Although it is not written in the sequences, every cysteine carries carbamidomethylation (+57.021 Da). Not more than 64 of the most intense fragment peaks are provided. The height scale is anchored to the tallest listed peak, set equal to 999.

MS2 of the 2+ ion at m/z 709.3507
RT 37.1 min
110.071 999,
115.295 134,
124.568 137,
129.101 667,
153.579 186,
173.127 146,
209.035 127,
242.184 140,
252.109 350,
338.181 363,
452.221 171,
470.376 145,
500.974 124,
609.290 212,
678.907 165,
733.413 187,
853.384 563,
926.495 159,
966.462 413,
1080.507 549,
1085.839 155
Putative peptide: TVHNLGMQFASGR, highly likely
Mods: none
Theoretical neutral mass: 1416.6932 Da
Precursor mass error: -4.5 ppm
Intensity explained: 62%
Cleavages seen: 4 of 12
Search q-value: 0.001
Fragment assignments: 110.071 H immonium, 173.127 a2, 252.109 int(HN), 338.181 b3, 452.221 b4, 609.290 y11++, 853.384 y8, 966.462 y9, 1080.507 y10

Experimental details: Organism of origin: Nitrospira moscoviensis. Digestion: trypsin. Measurements were performed with Q Exactive as the instrument.